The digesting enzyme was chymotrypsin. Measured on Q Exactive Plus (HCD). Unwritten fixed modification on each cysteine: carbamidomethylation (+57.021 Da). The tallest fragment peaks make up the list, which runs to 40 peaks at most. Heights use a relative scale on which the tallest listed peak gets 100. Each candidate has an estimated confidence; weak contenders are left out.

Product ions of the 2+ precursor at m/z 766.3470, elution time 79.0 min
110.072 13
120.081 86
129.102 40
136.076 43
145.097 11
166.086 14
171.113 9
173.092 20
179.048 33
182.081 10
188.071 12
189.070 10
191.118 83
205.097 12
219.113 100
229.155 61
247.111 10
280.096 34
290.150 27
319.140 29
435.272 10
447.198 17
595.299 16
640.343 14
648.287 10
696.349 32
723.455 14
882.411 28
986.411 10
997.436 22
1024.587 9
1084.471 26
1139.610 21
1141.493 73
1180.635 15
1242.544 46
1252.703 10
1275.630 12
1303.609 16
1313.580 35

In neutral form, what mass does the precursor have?
A neutral mass of 1530.679 Da follows from (m/z − 1.00728) × 2.

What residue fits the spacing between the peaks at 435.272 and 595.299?
Spacing 160.027 -> cysteine (C) with carbamidomethylation, residue mass 160.031.

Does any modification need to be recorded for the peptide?
No, none to report.

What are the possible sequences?
AFATGSDDATCRLF
Reliability: 0.99
Competing matches: nothing close

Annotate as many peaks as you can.
120.081 -> imm F | 145.097 -> AT-CO internal | 166.086 -> y1 | 173.092 -> AT internal | 191.118 -> a2 | 219.113 -> b2 | 290.150 -> b3 | 435.272 -> y3 | 595.299 -> y4 | 648.287 -> y12-H2O^2+ | 696.349 -> y5 | 882.411 -> y7 | 997.436 -> y8 | 1084.471 -> y9 | 1141.493 -> y10 | 1242.544 -> y11 | 1313.580 -> y12

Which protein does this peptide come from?
Guanine nucleotide-binding protein subunit beta-4 (GNB4, Q9HAV0), residues 240 to 253 (shared; other genes: 1).

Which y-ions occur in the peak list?
y1, y3, y4, y5, y7, y8, y9, y10, y11 and y12.

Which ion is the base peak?
The ion b2 gives the peak at m/z 219.113; it corresponds to the first 2 residues (AF), charge 1+.

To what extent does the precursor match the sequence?
m/z calculated: 766.3459. Resulting error: +1.4 ppm.